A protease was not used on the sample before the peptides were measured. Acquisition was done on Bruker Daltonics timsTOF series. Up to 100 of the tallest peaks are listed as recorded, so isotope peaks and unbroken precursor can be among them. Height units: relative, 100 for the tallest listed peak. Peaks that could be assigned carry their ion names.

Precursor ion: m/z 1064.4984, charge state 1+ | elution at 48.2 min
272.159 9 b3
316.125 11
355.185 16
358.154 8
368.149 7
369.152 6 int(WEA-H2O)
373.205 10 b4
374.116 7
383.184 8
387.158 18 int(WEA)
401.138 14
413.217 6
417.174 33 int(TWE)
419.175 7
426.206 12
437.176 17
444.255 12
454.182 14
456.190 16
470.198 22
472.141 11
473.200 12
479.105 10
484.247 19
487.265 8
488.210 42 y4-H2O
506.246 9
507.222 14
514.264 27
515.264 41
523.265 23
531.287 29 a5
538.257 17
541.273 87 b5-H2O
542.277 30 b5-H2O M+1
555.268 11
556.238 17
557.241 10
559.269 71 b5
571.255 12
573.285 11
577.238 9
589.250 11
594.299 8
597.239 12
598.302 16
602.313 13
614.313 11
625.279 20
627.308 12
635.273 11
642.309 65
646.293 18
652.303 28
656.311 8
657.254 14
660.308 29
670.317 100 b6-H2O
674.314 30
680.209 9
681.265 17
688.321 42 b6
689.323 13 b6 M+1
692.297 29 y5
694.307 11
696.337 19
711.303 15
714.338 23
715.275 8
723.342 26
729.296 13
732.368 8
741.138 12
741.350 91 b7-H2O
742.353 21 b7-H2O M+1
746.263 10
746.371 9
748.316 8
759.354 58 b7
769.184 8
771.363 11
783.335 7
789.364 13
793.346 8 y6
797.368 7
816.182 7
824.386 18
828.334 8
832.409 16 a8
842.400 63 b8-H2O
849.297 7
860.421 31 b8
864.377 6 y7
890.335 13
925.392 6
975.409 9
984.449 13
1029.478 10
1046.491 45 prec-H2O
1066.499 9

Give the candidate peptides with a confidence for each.
SLATWEATW [almost certain]

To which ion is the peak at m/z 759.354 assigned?
m/z 759.354 is due to b7, that is, the first 7 residues (SLATWEA), charge 1+.

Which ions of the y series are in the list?
y5, y6 and y7.

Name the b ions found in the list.
b3, b4, b5, b6, b7 and b8.